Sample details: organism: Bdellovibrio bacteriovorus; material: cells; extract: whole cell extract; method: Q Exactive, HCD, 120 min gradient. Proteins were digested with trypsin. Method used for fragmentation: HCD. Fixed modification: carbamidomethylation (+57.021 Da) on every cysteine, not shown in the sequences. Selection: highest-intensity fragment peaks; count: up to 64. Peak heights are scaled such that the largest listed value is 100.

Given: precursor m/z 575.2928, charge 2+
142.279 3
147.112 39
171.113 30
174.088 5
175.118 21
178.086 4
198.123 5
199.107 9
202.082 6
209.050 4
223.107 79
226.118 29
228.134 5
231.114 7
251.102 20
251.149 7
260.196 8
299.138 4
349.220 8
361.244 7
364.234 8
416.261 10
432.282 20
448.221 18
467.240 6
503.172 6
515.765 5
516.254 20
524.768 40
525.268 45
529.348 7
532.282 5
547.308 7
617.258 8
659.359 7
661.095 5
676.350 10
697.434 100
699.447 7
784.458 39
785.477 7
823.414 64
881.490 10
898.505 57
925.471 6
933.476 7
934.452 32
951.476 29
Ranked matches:
#1 TPQFEDATIK | 0.99
Chemical formula: C51H80N12O18 | Mass error: -0.3 ppm | Intensity explained: 43% | Cleavages seen: 9 of 9 | Species: Bdellovibrio bacteriovorus
What each peak is: 823.414 (y7), 525.268 (y9²⁺ iso1), 524.768 (y9²⁺), 147.112 (y1), 934.452 (y8-NH3), 171.113 (a2), 951.476 (y8), 516.254 (y9-NH3²⁺), 432.282 (y4), 676.350 (y6), 199.107 (b2), 260.196 (y2), 617.258 (PQFED internal), 361.244 (y3), 547.308 (y5), 467.240 (y8-H2O²⁺), 515.765 (y9-H2O²⁺)
Looks chimeric with: SYNSPAILQR [z=2] - 175.118 (y1), 251.102 (b2), 416.261 (y3), 529.348 (y4), 697.434 (y6), 898.505 (y8)